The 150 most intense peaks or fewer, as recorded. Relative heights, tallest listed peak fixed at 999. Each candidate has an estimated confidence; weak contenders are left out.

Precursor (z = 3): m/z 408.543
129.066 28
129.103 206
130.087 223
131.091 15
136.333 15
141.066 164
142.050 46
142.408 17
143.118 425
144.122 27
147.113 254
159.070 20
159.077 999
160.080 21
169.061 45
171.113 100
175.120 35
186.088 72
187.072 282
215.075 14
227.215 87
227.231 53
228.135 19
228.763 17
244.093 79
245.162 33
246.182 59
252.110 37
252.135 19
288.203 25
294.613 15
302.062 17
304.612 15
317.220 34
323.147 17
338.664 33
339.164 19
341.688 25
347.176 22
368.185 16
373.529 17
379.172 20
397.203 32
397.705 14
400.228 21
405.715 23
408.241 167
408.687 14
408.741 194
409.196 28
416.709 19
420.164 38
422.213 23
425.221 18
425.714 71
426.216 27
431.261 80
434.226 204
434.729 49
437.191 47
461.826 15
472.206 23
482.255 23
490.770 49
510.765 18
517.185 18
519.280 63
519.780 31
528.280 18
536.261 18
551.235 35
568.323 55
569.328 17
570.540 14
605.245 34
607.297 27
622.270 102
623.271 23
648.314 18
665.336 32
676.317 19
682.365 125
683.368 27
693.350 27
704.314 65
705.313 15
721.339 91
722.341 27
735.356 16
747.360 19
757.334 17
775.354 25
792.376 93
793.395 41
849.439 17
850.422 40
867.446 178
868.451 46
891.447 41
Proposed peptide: DAGLGQNHNAVK (99%)
Mods: none
Molecular formula: C50H82N18O18
Calculated mass: 1222.6054 Da
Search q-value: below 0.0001
Organism: Danio rerio
Order taken from the database: D1-A2
Ion assignments:
mz,ion
147.113,y1+
246.182,y2+
317.220,y3+
431.261,y4+
568.323,y5+
682.365,y6+
341.688,y6++
405.715,y7++
867.446,y8+
434.226,y8++
490.770,y9++
519.280,y10++
187.072,b2+
244.093,b3+
129.103,y1-H2O+
130.087,y1-NH3+
665.336,y6-NH3+
793.395,y7-NH3+
397.203,y7-NH3++
850.422,y8-NH3+
425.714,y8-NH3++
482.255,y9-NH3++
510.765,y10-NH3++
169.061,b2-H2O+
775.354,b8-H2O+
159.077,a2+
129.066,internal AG
143.118,internal GL-CO
171.113,internal GL
186.088,internal GQ
228.135,internal GLG
252.110,internal NH
323.147,internal HNA
422.213,internal HNAV
437.191,internal GQNH
131.091,y1-NH3+ isotope
144.122,internal GL-CO isotope
160.080,a2+ isotope
397.705,y7-NH3++ isotope
426.216,y8-NH3++ isotope
434.729,y8++ isotope
519.780,y10++ isotope
569.328,y5+ isotope
683.368,y6+ isotope
868.451,y8+ isotope

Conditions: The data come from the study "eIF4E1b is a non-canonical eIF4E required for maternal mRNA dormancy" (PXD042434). The sample under study is from Danio rerio. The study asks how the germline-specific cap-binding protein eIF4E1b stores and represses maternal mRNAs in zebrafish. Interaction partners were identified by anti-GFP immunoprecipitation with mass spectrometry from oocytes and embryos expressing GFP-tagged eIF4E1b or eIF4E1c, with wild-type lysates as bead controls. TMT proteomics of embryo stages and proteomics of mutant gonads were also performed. The proteins were cleaved with trypsin. The fragmentation method was HCD.